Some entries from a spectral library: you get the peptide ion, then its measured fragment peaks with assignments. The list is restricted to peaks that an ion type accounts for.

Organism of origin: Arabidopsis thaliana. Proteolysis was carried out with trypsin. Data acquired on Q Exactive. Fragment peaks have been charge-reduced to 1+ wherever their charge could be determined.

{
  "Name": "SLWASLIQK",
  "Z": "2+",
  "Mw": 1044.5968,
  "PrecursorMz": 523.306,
  "Mz": [129.102, 147.112, 159.091, 173.128, 201.123, 275.172, 388.254, 588.369, 659.406, 828.459, 845.487],
  "i": [0.037, 0.032, 0.589, 0.828, 0.269, 0.105, 0.060, 0.326, 0.491, 0.617, 1.000],
  "annotation": ["y_1-H2O", "y_1", "immonium W", "a_2", "b_2", "y_2", "y_3", "y_5", "y_6", "y_7-NH3", "y_7"]
}
Conf.: 99%

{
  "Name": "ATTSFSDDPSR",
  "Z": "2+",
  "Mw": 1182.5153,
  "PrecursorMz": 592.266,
  "Mz": [120.081, 173.092, 175.119, 359.203, 474.230, 589.258, 676.288, 823.357, 910.388, 1011.438, 1094.484],
  "i": [0.059, 0.080, 0.090, 1.000, 0.347, 0.086, 0.836, 0.734, 0.432, 0.527, 0.079],
  "annotation": ["immonium F", "b_2", "y_1", "y_3", "y_4", "y_5", "y_6", "y_7", "y_8", "y_9", "y_10-H2O"]
}
Conf.: 99%

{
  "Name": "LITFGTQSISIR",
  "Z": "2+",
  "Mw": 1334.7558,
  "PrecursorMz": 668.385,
  "Mz": [120.081, 175.119, 199.180, 221.128, 227.175, 249.123, 306.143, 310.211, 328.222, 375.233, 422.237, 575.350, 703.410, 804.455, 861.477, 1008.547, 1091.582, 1109.592],
  "i": [0.012, 0.041, 0.445, 0.251, 0.264, 0.098, 0.022, 0.113, 0.098, 0.053, 0.099, 0.116, 0.079, 0.143, 0.856, 0.488, 0.136, 1.000],
  "annotation": ["immonium F", "y_1", "a_2", "TF-CO internal", "b_2", "TF internal", "TFG internal", "b_3-H2O", "b_3", "y_3", "y_8-H2O^2", "y_5", "y_6", "y_7", "y_8", "y_9", "y_10-H2O", "y_10"]
}
Conf.: 99%